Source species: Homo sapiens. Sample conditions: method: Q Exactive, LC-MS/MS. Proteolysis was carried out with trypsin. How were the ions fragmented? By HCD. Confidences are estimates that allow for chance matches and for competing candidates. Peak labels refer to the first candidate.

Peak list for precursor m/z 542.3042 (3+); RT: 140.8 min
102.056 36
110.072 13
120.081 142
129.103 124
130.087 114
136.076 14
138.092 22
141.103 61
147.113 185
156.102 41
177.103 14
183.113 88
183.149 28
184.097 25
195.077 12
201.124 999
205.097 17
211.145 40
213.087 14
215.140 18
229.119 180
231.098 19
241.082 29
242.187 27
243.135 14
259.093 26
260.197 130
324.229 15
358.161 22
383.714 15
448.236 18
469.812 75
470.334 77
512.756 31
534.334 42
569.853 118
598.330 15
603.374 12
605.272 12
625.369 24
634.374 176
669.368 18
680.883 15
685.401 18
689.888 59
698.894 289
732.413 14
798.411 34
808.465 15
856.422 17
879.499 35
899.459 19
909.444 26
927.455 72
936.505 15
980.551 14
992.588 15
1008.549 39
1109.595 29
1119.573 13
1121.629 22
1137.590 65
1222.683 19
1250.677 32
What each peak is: imm E = 102.056 | y1-H2O = 129.103 | y1-NH3 = 130.087 | y1 = 147.113 | internal PL-CO = 183.149 | a2 = 201.124 | internal PL = 211.145 | internal LE-CO = 215.140 | b2 = 229.119 | internal EE-CO = 231.098 | internal EE-H2O = 241.082 | y2-H2O = 242.187 | internal LE = 243.135 | internal EE = 259.093 | y2 = 260.197 | internal PLL = 324.229 | b3 = 358.161 | y9(2+) = 469.812 | y4 = 470.334 | y10(2+) = 534.334 | y11(2+) = 569.853 | y12-H2O(2+) = 625.369 | y12(2+) = 634.374 | y13-H2O(2+) = 689.888 | y13(2+) = 698.894
Best hit: DLEEAEGRLAAPLLK
P(correct): 99%
Molecular formula: C71H121N19O24; Monoisotopic mass: 1623.8832 Da; Precursor error: +4.7 ppm; Matched intensity: 72%; Bond coverage: 8 of 14; Species: Homo sapiens; Neutral mass: 1623.891 Da